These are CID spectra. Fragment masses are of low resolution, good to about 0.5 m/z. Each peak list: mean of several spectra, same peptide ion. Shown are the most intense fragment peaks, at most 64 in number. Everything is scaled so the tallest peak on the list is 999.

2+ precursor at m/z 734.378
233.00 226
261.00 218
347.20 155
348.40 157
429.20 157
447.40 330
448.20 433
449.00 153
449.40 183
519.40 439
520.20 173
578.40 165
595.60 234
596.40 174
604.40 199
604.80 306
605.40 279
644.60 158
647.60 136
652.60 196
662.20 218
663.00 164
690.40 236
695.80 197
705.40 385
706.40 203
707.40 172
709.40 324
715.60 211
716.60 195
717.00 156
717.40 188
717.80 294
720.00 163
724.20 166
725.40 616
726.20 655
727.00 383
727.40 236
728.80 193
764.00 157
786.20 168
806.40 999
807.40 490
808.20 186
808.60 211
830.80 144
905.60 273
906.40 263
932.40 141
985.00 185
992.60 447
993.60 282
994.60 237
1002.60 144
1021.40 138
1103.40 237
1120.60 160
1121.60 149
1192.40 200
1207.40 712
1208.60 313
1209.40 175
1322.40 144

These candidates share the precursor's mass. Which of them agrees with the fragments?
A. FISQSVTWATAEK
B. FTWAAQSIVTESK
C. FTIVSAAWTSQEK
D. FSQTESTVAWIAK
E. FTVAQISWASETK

Choice A (FISQSVTWATAEK). b and y ions matched: 14 for A, 2 for B, 2 for C, 0 for D and 3 for E.

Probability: 99%
Identified fragments: 261.00 (b2); 347.20 (y3); 348.40 (b3); 448.20 (y4); 519.40 (y5); 604.80 (y11^2); 662.20 (b6); 705.40 (y6); 706.40 (y6 isotope); 725.40 (precursor-18^2); 806.40 (y7); 807.40 (y7 isotope); 905.60 (y8); 932.40 (b8-17); 992.60 (y9); 993.60 (y9 isotope); 1002.60 (b9-18); 1120.60 (y10); 1207.40 (y11); 1208.60 (y11 isotope)